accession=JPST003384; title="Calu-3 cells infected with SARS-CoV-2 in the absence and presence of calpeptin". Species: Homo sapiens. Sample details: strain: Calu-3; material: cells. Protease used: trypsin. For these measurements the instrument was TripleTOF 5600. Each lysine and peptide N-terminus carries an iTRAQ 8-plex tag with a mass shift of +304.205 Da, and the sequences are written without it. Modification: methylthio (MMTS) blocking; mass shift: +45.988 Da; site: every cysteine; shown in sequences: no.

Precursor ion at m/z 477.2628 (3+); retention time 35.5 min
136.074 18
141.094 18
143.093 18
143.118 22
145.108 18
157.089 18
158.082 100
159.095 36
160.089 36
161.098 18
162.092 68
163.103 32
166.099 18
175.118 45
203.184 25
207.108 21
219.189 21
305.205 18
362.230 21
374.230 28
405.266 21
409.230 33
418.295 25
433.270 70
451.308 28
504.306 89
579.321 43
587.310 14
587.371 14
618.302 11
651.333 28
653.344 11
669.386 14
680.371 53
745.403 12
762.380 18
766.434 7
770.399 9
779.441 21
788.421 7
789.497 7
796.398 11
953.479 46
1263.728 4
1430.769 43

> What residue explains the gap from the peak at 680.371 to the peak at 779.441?
Taking the difference yields 99.070, in agreement with valine (V), residue mass 99.068.

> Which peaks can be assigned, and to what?
imm. Y at 136.074; y1 at 175.118; b1 at 362.230; b2 at 433.270; b3 at 504.306; y5 at 579.321; b4 at 651.333; y6 at 680.371; y7 at 779.441

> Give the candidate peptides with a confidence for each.
1. GAAM[+15.9949]VTAVAYR [very strong]